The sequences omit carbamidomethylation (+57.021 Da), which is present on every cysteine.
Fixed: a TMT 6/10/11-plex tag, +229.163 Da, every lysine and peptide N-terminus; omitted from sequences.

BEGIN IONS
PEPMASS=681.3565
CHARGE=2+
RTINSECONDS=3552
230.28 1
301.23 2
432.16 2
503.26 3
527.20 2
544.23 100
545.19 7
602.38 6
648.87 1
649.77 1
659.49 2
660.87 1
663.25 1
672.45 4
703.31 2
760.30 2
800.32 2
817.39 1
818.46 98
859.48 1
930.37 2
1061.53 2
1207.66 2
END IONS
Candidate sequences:
  AMAVTDPNTGR (prob. 0.99)
Chemical formula: C53[13C]4H97N16[15N]O19S; Calculated mass: 1360.6972 Da; Mass error: +0.9 ppm; Backbone bonds with an ion: 6 of 10; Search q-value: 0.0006; Protein's organism: Paratrimastix pyriformis; Observed mass: 1360.698 Da; Peptide ends: one end was not made by the enzyme; Order not fixed by the main ion series: P7-R11
Marked peaks:
- y5, 544.23
- y6, 659.49
- b1, 301.23
- b2, 432.16
- b3, 503.26
- b4, 602.38
- b6, 818.46
- b6-H2O, 800.32
- p-H2O^2+, 672.45
- y5 isotope, 545.19

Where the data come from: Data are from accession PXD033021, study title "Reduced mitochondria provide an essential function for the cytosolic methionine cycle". The biological source of the sample is Paratrimastix pyriformis. Recorded for this sample: material: cells; tmt channels: differential centrifugation subcellular fractions (LOPIT). Proteolysis: trypsin. MS2 spectra: CID, acquired on Orbitrap Fusion. The fragment scans are low resolution (about ±0.5 m/z).